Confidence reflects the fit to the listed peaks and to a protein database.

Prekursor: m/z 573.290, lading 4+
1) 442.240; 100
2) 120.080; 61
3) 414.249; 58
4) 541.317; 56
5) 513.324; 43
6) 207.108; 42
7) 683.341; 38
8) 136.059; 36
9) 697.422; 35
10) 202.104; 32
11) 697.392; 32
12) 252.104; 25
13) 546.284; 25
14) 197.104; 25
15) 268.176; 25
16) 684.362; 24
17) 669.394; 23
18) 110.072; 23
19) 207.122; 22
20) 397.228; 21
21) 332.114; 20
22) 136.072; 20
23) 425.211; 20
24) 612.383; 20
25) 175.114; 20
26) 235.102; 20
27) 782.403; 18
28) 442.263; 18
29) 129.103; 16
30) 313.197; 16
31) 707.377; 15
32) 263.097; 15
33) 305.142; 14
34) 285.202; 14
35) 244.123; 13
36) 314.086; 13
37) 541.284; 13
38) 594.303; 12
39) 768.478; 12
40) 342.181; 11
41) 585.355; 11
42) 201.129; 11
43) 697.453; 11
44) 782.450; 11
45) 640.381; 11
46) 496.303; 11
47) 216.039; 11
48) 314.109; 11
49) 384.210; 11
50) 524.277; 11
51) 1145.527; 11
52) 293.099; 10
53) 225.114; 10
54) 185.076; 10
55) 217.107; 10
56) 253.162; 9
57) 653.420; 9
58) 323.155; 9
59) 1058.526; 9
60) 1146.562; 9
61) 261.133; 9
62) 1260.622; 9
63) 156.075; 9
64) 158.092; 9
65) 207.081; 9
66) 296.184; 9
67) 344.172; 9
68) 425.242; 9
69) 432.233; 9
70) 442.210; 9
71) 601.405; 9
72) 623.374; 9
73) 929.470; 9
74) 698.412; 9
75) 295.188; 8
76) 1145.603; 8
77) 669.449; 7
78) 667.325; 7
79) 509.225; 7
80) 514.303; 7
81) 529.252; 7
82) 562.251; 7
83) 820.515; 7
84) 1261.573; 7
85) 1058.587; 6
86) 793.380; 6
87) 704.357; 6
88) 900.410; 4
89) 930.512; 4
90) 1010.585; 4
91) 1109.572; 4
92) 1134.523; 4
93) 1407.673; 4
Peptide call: RGVEVVGVSFDSEFVHNAWR
P(correct): 99%
Modifications: none
Monoisotopic mass: 2289.1291 Da
Intensity explained: 37%
Cleavages seen: 12 of 19
Measured neutral mass: 2289.131 Da
Annotation:
110.072: imm. H
120.080: imm. F
158.092: y1-NH3
197.104: b2-NH3
285.202: a3
295.188: b3-H2O
313.197: b3
344.172: y2-NH3
425.211: b4-NH3
432.233: y3
442.240: b4
509.225: int HNAW
524.277: b5-NH3
529.252: y4-NH3
541.317: b5
546.284: y4
612.383: a6
640.381: b6
683.341: y5
697.392: b7
782.403: y6
929.470: y7
1058.526: y8
1145.527: y9
1145.603: b11

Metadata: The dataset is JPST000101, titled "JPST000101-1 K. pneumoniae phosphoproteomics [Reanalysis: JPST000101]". The sample was sourced from Klebsiella pneumoniae. Sample details: extract: phosphopeptide enrichment. Proteins were proteolysed with trypsin. Tandem mass spectra were obtained on TripleTOF 5600.